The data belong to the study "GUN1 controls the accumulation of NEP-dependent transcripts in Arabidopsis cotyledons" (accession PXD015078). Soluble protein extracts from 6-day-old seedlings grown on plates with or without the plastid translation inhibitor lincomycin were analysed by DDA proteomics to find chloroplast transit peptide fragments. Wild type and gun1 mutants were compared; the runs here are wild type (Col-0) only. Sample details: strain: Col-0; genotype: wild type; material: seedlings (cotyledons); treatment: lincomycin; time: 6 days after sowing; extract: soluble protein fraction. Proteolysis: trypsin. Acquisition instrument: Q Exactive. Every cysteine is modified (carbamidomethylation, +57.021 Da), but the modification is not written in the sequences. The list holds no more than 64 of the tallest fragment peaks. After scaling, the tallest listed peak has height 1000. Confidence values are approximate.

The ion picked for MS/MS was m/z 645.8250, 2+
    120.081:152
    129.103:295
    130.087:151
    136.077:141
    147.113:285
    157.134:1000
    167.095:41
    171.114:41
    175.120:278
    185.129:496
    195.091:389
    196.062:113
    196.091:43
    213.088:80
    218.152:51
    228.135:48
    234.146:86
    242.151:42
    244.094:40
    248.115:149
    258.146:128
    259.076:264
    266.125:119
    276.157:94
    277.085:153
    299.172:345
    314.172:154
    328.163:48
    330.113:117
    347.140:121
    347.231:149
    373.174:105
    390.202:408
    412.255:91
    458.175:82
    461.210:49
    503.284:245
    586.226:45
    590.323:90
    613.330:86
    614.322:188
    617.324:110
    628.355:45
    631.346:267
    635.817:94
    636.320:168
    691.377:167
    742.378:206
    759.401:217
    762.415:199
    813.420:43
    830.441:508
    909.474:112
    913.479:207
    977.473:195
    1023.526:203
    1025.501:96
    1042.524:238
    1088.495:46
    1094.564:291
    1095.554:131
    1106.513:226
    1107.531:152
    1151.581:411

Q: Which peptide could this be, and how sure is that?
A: AIEM[+15.9949]AQQINEK
Match confidence: near certain, 99%

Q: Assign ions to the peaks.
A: 157.134 [a2] | 830.441 [y7] | 185.129 [b2] | 390.202 [y3] | 129.103 [y1-H2O] | 147.113 [y1] | 631.346 [y5] | 259.076 [int EM[+15.9949]-H2O] | 503.284 [y4] | 1042.524 [y9-CH4SO] | 1106.513 [y9] | 759.401 [y6] | 913.479 [y8-CH4SO] | 742.378 [y6-NH3] | 977.473 [y8] | 614.322 [y5-NH3] | 314.172 [b3] | 277.085 [int EM[+15.9949]] | 130.087 [y1-NH3] | 258.146 [y2-H2O] | 347.140 [int M[+15.9949]AQ] | 373.174 [y3-NH3] | 276.157 [y2] | 613.330 [y5-H2O] | 461.210 [b4] | 228.135 [int IN] | 328.163 [int AQQ] | 1088.495 [y9-H2O] | 813.420 [y7-NH3] | 242.151 [int QI] | 244.094 [int NE]